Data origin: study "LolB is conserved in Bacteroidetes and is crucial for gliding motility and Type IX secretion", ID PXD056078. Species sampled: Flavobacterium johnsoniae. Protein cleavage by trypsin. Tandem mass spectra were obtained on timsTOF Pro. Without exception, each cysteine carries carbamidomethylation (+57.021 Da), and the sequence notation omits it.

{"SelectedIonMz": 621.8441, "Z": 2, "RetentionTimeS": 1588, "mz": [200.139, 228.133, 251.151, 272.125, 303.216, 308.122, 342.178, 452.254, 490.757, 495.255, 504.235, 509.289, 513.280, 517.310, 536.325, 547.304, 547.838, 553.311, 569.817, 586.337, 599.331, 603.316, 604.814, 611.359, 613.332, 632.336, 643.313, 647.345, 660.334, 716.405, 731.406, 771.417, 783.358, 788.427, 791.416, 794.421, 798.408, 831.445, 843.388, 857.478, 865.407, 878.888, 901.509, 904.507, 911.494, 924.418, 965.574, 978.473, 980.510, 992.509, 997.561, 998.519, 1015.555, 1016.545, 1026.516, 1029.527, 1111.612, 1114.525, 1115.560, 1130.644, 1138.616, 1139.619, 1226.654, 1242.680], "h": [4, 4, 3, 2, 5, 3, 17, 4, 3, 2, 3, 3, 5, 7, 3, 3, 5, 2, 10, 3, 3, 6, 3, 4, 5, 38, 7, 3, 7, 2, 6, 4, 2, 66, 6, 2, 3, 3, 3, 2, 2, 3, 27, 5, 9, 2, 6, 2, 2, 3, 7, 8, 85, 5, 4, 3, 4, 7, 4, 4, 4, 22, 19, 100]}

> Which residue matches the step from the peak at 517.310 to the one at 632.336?
A residue mass of 115.027, that of aspartate (D), matches the observed gap of 115.026.

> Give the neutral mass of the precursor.
1241.674 Da, obtained as 2 × (m/z − 1.00728).

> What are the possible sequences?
{"NINLGVDVDRK": "99%"}

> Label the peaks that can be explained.
ion	m/z
prec+	1242.680
y9+	1015.555
y7+	788.427
y5+	632.336
y8+	901.509
b3+	342.178
y9-NH3+	998.519
y4+	517.310
y6+	731.406
y2+	303.216
prec-NH3++	613.332
y10-NH3+	1111.612
b2+	228.133
a2+	200.139
internal GVD	272.125
b5-NH3+	495.255